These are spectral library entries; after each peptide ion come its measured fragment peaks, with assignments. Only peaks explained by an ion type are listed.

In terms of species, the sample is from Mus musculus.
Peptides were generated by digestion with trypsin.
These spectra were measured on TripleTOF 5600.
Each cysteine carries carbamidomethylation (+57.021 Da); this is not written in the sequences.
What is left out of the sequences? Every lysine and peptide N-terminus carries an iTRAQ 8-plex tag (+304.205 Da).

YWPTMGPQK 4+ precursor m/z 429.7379
136.075 19 imm Y
159.092 85 imm W
305.209 27 tag ion
387.168 8 internal PTMG
440.275 38 a1
451.315 92 y1
468.271 100 b1
562.345 21 y2-NH3
579.376 6 y2
626.362 11 a2
654.342 13 b2
676.429 12 y3
733.442 13 y4
Reliability: very strong, 99%

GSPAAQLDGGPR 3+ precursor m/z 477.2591
158.091 38 y1-NH3
175.119 21 y1
185.097 15 y4-NH3++
255.146 55 y2-NH3
312.170 20 y3-NH3
362.230 34 b1
369.193 27 y4-NH3
386.219 100 y4
421.266 36 a2
431.253 96 b2-H2O
449.261 71 b2
501.241 42 y5
528.307 15 b3-H2O
589.361 36 a4
614.328 38 y6
617.347 54 b4
688.398 32 b5
742.387 30 y7
813.412 15 y8
Reliability: very strong, 99%

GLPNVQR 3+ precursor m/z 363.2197
175.118 64 y1
286.152 30 y2-NH3
303.178 24 y2
334.244 7 a1
402.250 25 y3
447.318 52 a2
475.310 35 b2
499.264 43 y4-NH3
516.289 90 y4
596.306 14 y5-NH3
613.344 100 y5
Reliability: very strong, 99%

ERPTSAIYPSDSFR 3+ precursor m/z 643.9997
136.076 69 imm Y
158.094 21 y1-NH3
175.117 50 y1
305.158 18 y2-NH3
392.192 16 y3-NH3
409.218 100 y3
434.249 32 b1
573.323 39 b2-NH3
611.271 43 y5
691.304 16 y6-NH3
708.327 19 y6
871.388 57 y7
918.523 34 a6
929.492 26 b6-NH3
946.525 48 b6
984.482 21 y8
1031.606 45 a7
1055.498 18 y9
1059.598 83 b7
1222.670 21 b8
Reliability: very strong, 99%

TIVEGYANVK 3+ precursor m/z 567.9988
102.053 11 imm E
136.076 100 imm Y
305.209 29 tag ion
406.257 58 b1
451.313 87 y1
491.338 10 a2
501.332 28 b2-H2O
519.343 99 b2
550.387 25 y2
590.414 15 a3
618.409 66 b3
664.419 26 y3
718.435 16 y4-NH3
735.457 11 y4
747.453 18 b4
804.473 54 b5
967.532 10 b6
1152.609 9 b8
Reliability: very strong, 99%